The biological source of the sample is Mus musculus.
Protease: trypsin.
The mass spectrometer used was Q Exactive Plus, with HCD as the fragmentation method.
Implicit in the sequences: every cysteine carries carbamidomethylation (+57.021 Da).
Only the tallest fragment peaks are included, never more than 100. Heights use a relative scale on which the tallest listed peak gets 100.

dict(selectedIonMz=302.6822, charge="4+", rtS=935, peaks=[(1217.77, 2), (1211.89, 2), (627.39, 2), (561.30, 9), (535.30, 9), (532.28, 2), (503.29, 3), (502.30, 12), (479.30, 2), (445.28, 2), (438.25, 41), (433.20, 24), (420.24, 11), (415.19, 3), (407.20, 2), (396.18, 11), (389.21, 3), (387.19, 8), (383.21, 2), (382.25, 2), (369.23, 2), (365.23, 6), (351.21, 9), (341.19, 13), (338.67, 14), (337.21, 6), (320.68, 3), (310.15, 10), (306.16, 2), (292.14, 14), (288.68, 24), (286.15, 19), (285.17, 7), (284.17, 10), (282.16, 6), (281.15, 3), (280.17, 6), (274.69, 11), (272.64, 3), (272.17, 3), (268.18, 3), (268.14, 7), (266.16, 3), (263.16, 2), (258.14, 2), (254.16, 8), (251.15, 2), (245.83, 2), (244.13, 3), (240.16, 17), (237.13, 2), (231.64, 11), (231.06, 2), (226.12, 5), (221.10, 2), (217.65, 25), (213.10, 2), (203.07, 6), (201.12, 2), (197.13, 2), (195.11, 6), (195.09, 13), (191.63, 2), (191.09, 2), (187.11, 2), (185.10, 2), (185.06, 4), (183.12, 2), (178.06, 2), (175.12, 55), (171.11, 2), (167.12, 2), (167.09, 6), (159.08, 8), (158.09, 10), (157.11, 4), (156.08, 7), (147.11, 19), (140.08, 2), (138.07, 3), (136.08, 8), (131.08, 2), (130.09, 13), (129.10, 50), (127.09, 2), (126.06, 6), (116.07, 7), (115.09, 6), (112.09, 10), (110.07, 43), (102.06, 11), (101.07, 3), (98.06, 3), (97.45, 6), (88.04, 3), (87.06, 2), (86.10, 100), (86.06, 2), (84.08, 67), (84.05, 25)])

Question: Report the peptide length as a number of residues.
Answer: Number of residues: 11.

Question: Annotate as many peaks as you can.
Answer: y1 +K = 147.11, y2 +H = 284.17, y3 +G = 341.19, y4 +P = 438.25, y5 +P = 535.30, b3 +KRP = 382.25, b3^2 = 191.63, b4^2 +P = 240.16, b5^2 +P = 288.68, b6^2 +P = 337.21, y1-H2O = 129.10, y1-NH3 = 130.09, y2-H2O = 266.16, y4-H2O = 420.24, b2-NH3 = 268.18, b3-NH3 = 365.23, b3-NH3^2 = 183.12, b4-NH3^2 = 231.64, b5-NH3^2 = 280.17, internal-PGH = 292.14, internal-RPP = 351.21, Imm-K-NH3 = 84.08, Imm-H = 110.07, Imm-R-NH3 = 112.09

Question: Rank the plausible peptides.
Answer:
* KRPPPPPPGHK (confident)

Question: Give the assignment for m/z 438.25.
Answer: m/z 438.25 is y4: the last 4 residues (PGHK), charge 1+.

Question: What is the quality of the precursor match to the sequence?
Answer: theoretical_mz=302.6819; error=+0.9 ppm.

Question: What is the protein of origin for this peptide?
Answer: Arf-GAP with SH3 domain, ANK repeat and PH domain-containing protein 1 (Asap1, Q9QWY8), residues 840 to 850.

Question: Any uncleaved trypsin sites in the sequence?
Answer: 1: after K1.